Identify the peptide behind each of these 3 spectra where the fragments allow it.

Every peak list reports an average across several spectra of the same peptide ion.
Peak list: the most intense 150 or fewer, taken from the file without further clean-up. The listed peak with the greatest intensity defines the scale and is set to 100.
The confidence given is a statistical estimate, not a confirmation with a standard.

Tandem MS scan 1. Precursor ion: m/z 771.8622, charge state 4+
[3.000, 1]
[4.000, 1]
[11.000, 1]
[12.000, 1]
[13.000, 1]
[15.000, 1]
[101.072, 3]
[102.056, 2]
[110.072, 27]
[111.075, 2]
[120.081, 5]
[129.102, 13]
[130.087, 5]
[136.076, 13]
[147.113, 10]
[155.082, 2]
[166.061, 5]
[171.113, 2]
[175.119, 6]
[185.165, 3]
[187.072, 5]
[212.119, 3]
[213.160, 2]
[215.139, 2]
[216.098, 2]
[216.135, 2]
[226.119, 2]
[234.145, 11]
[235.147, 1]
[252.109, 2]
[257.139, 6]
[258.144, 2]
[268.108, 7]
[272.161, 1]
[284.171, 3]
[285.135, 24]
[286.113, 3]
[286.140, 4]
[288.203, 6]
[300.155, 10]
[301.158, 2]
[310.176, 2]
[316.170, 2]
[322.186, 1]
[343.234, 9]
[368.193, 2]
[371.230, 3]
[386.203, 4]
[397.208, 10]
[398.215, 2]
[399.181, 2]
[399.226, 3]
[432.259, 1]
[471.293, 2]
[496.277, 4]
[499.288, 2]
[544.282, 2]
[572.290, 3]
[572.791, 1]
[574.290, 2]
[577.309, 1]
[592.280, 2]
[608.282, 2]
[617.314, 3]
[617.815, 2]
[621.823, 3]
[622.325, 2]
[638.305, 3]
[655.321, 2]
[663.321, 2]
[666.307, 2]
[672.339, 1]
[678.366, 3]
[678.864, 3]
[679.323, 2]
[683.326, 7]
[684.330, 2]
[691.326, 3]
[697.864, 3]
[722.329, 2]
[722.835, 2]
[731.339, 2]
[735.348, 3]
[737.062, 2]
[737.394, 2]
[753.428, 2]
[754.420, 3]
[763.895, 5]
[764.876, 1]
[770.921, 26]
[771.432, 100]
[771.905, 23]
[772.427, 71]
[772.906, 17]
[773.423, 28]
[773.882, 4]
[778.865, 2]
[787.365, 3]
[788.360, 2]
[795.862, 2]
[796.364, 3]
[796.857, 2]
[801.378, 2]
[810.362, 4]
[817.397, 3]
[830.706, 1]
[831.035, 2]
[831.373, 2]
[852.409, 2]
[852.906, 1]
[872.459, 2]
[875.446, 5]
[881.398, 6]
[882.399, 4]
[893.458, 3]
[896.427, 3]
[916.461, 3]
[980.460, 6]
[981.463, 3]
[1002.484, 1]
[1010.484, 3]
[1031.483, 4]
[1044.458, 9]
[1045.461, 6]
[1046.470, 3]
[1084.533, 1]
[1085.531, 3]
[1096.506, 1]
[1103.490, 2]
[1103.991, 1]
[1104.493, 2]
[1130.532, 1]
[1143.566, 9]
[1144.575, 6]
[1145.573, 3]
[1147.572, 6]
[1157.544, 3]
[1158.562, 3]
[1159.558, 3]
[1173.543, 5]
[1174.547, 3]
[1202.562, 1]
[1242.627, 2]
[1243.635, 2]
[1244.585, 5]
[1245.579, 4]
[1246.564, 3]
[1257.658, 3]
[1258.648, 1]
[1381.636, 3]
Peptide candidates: {"FHNGNLPLHEN[+0.9840]GMQIHAYNGDEVVYSK": "confident, 98%"}
Fragment annotation: imm(Q) (101.07), imm(E) (102.06), imm(H) (110.07), imm(H) isotope (111.08), imm(F) (120.08), y1-18 (129.10), y1-17 (130.09), imm(Y) (136.08), y1 (147.11), y2-18 (216.14), y2 (234.15), y2 isotope (235.15), int. HN (252.11), a2 (257.14), a2 isotope (258.14), b2 (285.14), int. NGN (286.11), b2 isotope (286.14), int. IHA (322.19), y3 (397.21), y3 isotope (398.22), b3 (399.18), y4 (496.28), int. PLHEN[+0.9840] (592.28), b12(2+) (666.31), b6 (683.33), b6 isotope (684.33), y12(2+) (691.33), y19(3+) (731.34), b14(2+) (795.86), b14(2+) isotope (796.36), b14(2+) 2nd isotope (796.86), y21(3+) (801.38), b22(3+) (830.71), b22(3+) isotope (831.04), b22(3+) 2nd isotope (831.37), b15(2+) (852.41), b15(2+) isotope (852.91), b8-18 (875.45), b8 (893.46), y8 (896.43), y9 (1010.48), y19(2+) (1096.51), y10 (1173.54), y10 isotope (1174.55), y11 (1244.59), y11 isotope (1245.58), y11 2nd isotope (1246.56), y12 (1381.64)

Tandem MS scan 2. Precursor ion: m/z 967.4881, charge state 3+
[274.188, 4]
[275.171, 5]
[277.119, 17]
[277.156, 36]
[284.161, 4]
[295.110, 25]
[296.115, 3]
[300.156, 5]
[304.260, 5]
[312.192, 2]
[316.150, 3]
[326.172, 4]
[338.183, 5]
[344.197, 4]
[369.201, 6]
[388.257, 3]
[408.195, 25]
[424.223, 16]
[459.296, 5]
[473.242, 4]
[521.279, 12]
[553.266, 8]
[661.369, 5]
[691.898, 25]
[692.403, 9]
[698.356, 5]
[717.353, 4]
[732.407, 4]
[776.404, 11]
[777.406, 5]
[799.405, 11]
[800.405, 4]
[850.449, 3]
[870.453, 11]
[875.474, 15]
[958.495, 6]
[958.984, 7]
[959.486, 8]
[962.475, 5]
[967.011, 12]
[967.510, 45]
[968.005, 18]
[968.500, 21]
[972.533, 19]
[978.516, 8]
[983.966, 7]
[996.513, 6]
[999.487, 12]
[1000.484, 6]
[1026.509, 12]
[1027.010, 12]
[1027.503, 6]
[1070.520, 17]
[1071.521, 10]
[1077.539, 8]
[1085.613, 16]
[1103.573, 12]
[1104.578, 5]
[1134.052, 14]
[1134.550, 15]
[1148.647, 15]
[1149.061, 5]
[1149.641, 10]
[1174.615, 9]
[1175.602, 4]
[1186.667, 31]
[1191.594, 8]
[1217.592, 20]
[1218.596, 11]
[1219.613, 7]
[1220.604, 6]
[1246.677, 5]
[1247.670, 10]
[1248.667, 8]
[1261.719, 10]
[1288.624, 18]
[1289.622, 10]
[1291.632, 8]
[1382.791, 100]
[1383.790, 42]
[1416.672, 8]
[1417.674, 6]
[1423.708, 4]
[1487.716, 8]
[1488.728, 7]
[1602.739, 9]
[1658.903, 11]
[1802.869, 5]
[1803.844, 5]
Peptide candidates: {"FM[+15.9949]LLLSTLYSLDAQAFAEATESLHGR": "confident, 99%"}
Fragment annotation: b2 (295.11), b2 isotope (296.12), int. LDA (300.16), int. SLD (316.15), int. SLH (338.18), b3-64 (344.20), y3 (369.20), b3 (408.20), b4 (521.28), y6 (698.36), y7 (799.41), y7 isotope (800.41), y8 (870.45), y9 (999.49), y9 isotope (1000.48), y10 (1070.52), y10 isotope (1071.52), y21(2+) (1134.05), y21(2+) isotope (1134.55), y11 (1217.59), y11 isotope (1218.60), y11 2nd isotope (1219.61), y11 3rd isotope (1220.60), y12 (1288.62), y12 isotope (1289.62), y13 (1416.67), y13 isotope (1417.67), y14 (1487.72), y14 isotope (1488.73), y15 (1602.74), y17 (1802.87), y17 isotope (1803.84)

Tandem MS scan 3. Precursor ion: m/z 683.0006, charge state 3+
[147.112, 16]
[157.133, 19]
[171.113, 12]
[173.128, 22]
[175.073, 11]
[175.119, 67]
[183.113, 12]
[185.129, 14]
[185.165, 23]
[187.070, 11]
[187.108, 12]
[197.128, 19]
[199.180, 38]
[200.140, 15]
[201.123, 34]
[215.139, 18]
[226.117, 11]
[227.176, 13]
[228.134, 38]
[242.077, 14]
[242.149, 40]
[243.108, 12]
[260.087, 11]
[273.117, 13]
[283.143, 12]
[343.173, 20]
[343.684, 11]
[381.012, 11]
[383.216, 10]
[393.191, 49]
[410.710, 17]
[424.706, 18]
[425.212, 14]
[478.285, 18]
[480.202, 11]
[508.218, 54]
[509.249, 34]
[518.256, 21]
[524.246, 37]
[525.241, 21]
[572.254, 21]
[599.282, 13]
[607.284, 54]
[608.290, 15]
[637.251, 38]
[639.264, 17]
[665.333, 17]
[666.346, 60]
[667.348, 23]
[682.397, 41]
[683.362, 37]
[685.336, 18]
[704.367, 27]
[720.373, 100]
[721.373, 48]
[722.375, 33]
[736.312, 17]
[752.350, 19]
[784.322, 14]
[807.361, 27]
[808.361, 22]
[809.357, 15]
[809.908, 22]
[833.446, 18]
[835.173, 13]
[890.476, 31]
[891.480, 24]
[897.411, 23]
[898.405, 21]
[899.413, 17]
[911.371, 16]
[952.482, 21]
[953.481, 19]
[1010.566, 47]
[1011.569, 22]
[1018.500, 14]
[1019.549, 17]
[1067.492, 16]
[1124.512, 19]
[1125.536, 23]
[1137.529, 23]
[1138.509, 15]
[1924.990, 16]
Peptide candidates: {"GGGTGTN[+0.9840]GQALNQGIIVDMSR": "likely, 80%", "GGGTGTNGQALN[+0.9840]QGIIVDMSR": "unlikely, 10%"}
Fragment annotation, taking the likeliest candidate: y1 (175.12), b4 (273.12), y3 (393.19), y4 (508.22), y5 (607.28), y5 isotope (608.29), y6 (720.37), y6 isotope (721.37), y6 2nd isotope (722.38), b10-18 (784.32), y7 (833.45), y8 (890.48), y8 isotope (891.48), b11-18 (897.41), b11-18 isotope (898.41), b11-18 2nd isotope (899.41)

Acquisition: The sample analysed here came from Escherichia coli. Fragmentation was carried out by HCD.